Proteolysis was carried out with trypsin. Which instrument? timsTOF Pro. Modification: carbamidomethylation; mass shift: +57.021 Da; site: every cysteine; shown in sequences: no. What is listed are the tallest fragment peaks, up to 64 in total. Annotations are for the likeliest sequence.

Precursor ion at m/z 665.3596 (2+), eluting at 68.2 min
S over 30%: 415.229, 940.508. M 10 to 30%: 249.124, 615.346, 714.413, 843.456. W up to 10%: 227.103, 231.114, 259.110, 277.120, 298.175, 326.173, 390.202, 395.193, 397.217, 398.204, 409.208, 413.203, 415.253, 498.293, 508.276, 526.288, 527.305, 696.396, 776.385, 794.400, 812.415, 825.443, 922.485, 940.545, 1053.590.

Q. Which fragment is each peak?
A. y4 415.229; y6 +SL 615.346; y7 +V 714.413; y8 +E 843.456; y9 +P 940.508; y10 +I 1053.590; y10++ 527.305; b2 +EF 277.120; b3 +I 390.202; y4-H2O 397.217; y4-NH3 398.204; y8-H2O 825.443; b2-H2O 259.110; a2 249.124; internal PE 227.103; internal SLP 298.175; internal PEV 326.173; internal PEVS 413.203; internal PEVSL 526.288

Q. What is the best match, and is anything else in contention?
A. {"EFIPEVSLPGNK": "99%"}

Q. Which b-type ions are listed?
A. b2 and b3.

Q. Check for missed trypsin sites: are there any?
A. None were missed.

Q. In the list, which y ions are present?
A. y4, y6, y7, y8, y9 and y10.